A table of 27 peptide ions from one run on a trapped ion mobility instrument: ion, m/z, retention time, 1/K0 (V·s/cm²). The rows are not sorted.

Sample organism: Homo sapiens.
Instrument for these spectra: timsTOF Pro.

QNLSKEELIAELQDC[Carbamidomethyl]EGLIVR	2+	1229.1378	43.8	1.273
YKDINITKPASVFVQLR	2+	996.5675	35.2	1.158
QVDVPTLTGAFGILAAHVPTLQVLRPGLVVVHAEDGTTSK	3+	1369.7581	57.7	1.372
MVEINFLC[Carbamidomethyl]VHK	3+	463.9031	36.9	0.741
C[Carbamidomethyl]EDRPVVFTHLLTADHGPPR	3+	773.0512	29.8	0.956
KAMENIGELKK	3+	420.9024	14.2	0.687
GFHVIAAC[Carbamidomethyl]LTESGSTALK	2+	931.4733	33.8	1.116
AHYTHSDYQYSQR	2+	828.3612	11.7	1.036
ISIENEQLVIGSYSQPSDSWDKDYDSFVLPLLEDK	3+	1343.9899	57.3	1.118
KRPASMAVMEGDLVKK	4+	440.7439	19.5	0.759
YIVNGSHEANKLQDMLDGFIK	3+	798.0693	43.4	0.949
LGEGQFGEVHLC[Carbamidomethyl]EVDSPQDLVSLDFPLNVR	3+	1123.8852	53.1	1.044
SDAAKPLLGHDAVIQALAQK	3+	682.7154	33.0	0.905
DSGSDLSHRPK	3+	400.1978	10.4	0.672
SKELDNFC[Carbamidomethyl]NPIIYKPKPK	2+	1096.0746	25.2	1.164
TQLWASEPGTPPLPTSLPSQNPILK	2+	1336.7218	47.8	1.303
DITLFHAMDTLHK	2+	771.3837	36.9	1.027
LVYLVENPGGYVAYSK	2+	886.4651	38.7	1.083
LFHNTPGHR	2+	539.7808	9.0	0.845
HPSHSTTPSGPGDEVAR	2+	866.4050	11.9	1.028
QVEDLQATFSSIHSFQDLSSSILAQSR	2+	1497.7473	52.0	1.370
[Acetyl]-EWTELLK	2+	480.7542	36.5	0.794
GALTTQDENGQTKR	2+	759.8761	11.3	1.025
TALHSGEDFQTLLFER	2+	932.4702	39.4	1.110
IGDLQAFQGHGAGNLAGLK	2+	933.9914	33.5	1.118
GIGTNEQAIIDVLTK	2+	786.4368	45.3	1.015
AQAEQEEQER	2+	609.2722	10.4	0.865